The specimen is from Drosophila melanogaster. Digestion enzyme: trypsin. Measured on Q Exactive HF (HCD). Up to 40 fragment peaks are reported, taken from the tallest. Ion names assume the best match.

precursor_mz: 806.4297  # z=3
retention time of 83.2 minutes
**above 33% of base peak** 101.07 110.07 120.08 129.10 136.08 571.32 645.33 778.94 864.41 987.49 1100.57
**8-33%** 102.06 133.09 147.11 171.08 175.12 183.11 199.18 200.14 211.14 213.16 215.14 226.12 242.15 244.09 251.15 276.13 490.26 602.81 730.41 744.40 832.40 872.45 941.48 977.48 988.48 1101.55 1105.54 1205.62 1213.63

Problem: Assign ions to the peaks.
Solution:
101.07: imm(Q)
102.06: imm(E)
120.08: imm(F)
175.12: y1+
213.16: int VL
242.15: int IQ
244.09: int DQ
490.26: b4+
602.81: b11++
645.33: y5+
744.40: y6+
864.41: b8+
872.45: y7+
977.48: b9+
987.49: y8+
1100.57: y9+
1105.54: b10+
1213.63: y10+

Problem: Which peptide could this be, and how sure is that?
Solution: KFDVN[+0.9840]TSAIQVLIDQVNNLER [90%]